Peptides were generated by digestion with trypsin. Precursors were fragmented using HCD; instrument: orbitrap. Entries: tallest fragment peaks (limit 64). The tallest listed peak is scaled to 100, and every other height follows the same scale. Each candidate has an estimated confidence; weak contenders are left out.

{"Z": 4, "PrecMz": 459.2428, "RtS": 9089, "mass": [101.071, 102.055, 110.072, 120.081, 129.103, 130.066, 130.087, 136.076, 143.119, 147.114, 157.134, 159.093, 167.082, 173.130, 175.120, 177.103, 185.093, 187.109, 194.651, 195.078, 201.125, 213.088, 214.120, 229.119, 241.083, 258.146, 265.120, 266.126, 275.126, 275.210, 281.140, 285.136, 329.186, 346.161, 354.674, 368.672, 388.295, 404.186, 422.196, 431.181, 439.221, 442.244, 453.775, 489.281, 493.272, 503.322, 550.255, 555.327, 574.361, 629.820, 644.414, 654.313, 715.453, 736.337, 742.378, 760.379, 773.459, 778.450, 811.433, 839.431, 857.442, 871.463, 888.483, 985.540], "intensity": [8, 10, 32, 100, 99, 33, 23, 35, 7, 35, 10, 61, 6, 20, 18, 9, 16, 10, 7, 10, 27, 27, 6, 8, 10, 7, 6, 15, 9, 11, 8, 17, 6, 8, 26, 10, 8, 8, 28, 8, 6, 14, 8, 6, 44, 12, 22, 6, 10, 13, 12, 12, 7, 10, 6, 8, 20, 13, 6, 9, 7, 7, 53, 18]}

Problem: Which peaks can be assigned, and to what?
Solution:
101.071	Imm-Q
102.055	Imm-E
110.072	Imm-H
120.081	Imm-F
129.103	y1-H2O
130.087	y1-NH3
147.114	y1
159.093	Imm-W
185.093	PD-CO internal
201.125	VE-CO internal
213.088	PD internal
229.119	VE internal
258.146	y2-H2O
266.126	HQ internal
275.126	HH internal
285.136	b2
329.186	y8+++
368.672	b5++
404.186	b3-H2O
422.196	b3
493.272	y8++
550.255	b4
644.414	y5
736.337	b5
773.459	y6
871.463	y7-NH3
888.483	y7
985.540	y8

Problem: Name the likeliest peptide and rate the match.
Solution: FHHQWLPDELRVEK (very strong)

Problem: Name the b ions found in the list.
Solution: b2, b3, b4 and b5.

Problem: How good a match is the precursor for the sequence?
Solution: The deviation from the calculated m/z of 459.2403 is +5.4 ppm.